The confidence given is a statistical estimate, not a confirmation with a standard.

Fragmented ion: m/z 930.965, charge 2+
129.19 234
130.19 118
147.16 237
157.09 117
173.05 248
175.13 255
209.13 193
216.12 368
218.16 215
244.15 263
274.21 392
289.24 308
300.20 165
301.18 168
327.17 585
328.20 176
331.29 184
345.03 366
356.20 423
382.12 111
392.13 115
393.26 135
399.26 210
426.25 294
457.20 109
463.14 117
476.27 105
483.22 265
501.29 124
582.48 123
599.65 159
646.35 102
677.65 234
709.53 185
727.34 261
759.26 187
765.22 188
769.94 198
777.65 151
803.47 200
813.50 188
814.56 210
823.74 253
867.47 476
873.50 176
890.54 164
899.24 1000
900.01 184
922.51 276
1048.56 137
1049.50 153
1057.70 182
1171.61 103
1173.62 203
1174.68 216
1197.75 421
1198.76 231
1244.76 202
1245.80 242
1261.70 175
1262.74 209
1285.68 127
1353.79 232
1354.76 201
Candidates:
1. DGATVGVGM[Oxidation]GQVNRVDAAK, 99%
Chemical formula: C75H129N25O28S; Backbone bonds with an ion: 11 of 18; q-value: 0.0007; Residues the ladder does not order: G8-M9, G10-D16
Peaks accounted for:
b4-18	327.17
a3	216.12
b4	345.03
y3	289.24
b5-18	426.25
b6-18	483.22
b3	244.15
b2	173.05
y1	147.16
y1-18	129.19
y2	218.16
y14^2+	709.53
y10	1057.70
y18^2+	873.50
y12	1261.70
b6	501.29

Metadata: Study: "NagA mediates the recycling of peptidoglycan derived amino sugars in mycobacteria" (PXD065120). The sample was sourced from Mycolicibacterium smegmatis. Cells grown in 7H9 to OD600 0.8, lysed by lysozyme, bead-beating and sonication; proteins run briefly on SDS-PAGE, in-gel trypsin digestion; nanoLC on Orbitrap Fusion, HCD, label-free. The sample: material: whole cells; medium: Middlebrook 7H9; time: mid-exponential phase (OD600 0.8); genotype: nagA deletion mutant. Digestion enzyme: trypsin. Instrument = Orbitrap Fusion. Low-resolution MS/MS; allow 0.5 m/z on fragment masses.